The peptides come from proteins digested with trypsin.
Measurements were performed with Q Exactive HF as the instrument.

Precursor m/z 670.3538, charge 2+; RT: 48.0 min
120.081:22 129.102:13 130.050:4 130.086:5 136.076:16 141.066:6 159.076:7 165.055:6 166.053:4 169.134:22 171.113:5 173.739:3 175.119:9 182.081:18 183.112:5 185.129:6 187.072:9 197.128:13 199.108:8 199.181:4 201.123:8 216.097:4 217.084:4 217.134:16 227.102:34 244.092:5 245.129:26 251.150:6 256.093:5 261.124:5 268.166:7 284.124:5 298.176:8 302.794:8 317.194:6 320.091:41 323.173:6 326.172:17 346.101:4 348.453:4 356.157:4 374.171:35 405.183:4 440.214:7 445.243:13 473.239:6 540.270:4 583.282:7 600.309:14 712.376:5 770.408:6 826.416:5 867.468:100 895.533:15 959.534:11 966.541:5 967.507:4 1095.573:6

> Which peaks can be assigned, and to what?
120.081 → imm F
175.119 → y1
217.134 → a2
245.129 → b2
268.166 → internal PVA
284.124 → internal PGE
317.194 → y3
326.172 → internal PEV
356.157 → b3-H2O
374.171 → b3
445.243 → a4
473.239 → b4
583.282 → y6-NH3
600.309 → y6
770.408 → y8
867.468 → y9
966.541 → y10
1095.573 → y11

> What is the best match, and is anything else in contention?
FPEVPVAPGEAAR - 99%

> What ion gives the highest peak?
The peak at m/z 867.468 belongs to y9, i.e. the last 9 residues (PVAPGEAAR), charge 1+.

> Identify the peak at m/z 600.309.
At m/z 600.309 the ion is y6, which denotes the last 6 residues (PGEAAR), charge 1+.